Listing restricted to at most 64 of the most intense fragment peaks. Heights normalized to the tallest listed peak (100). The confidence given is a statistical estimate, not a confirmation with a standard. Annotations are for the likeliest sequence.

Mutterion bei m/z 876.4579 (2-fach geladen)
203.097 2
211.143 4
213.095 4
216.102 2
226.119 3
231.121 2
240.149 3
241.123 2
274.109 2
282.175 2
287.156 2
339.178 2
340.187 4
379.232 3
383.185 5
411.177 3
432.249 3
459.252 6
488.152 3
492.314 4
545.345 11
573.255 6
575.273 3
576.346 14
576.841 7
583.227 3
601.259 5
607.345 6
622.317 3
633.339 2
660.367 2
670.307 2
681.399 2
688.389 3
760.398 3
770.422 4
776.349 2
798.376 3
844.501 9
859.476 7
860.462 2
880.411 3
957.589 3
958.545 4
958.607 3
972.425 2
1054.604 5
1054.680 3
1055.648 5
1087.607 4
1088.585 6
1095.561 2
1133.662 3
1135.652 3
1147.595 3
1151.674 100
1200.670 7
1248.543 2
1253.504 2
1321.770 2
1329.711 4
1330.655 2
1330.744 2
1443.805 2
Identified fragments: int IP (211.143), a3 (274.109), int PPIA (379.232), y4 (432.249), y5 (545.345), y11^2 (576.346), b6-H2O (583.227), int PPIAID (607.345), y6 (660.367), y8 (844.501), y9 (957.589), y11-H2O (1133.662), y11 (1151.674), y13 (1321.770)
Suggested sequence: GDEEGIPPIAIDISGIR (90%)
PTMs: none
Chemical formula: C76H126N20O27
Calculated mass: 1750.9101 Da
Mass error: -5.1 ppm
Cleavages seen: 7 of 16
Neutral mass: 1750.901 Da
Order taken from the database: G1-E4, G5-I6, A10-I11, S14-R17

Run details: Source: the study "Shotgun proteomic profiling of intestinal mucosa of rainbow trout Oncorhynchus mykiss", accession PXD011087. Species sampled: Oncorhynchus mykiss. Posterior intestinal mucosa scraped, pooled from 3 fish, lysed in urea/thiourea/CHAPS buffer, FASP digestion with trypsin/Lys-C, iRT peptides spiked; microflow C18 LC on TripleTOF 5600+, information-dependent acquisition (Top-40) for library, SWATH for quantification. Sample conditions: material: posterior intestinal mucosa; treatment: mock exposure (sterile tryptic soya broth); time: 3 days post exposure; extract: FASP tryptic digest. Cleaved with trypsin. Acquisition instrument: TripleTOF 5600.